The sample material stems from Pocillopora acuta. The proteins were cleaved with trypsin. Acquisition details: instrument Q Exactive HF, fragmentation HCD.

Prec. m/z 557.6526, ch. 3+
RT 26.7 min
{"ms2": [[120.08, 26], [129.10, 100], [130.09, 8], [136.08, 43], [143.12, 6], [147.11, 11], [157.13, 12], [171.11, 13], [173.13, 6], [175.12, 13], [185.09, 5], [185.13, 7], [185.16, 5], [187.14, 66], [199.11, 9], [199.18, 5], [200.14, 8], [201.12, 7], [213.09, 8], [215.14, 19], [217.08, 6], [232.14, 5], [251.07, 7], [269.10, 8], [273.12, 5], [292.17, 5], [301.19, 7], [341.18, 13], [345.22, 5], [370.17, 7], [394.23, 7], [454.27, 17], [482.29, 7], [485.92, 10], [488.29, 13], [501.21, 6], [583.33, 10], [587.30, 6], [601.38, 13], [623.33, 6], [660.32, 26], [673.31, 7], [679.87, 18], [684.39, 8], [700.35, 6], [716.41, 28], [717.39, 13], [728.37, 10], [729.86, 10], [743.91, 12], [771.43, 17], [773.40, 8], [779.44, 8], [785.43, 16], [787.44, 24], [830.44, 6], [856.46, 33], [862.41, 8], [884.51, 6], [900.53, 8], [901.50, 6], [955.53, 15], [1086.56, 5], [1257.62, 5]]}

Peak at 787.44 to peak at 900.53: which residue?
Peak-to-peak difference 113.09; matches leucine or isoleucine (L/I), residue mass 113.08.

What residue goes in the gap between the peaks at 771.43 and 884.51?
A residue mass of 113.08, that of leucine or isoleucine (L/I), matches the observed gap of 113.08.

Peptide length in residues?
15 residues.

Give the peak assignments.
147.11 y1 +K; 488.29 y4 +NRA; 601.38 y5 +I; 301.19 y5++; 716.41 y6 +D; 787.44 y7 +A; 394.23 y7++; 900.53 y8 +L; 623.33 y11++ +ESE; 679.87 y12++ +L; 743.91 y13++ +K; 779.44 y14++ +A; 185.13 b2 +LA; 771.43 b7; 884.51 b8 +L; 129.10 y1-H2O; 130.09 y1-NH3; 200.14 y2-H2O; 201.12 y2-NH3; 583.33 b11-H2O++; 157.13 a2

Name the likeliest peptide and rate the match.
LAKLESELADINRAK (99%)
Probably mixed in: TIPTGNMVATTTHIGR (3+, m/z 557.30): 175.12 y1; 215.14 b2; 232.14 y2; 345.22 y3; 482.29 y4; 785.43 y7; 856.46 y8; 955.53 y9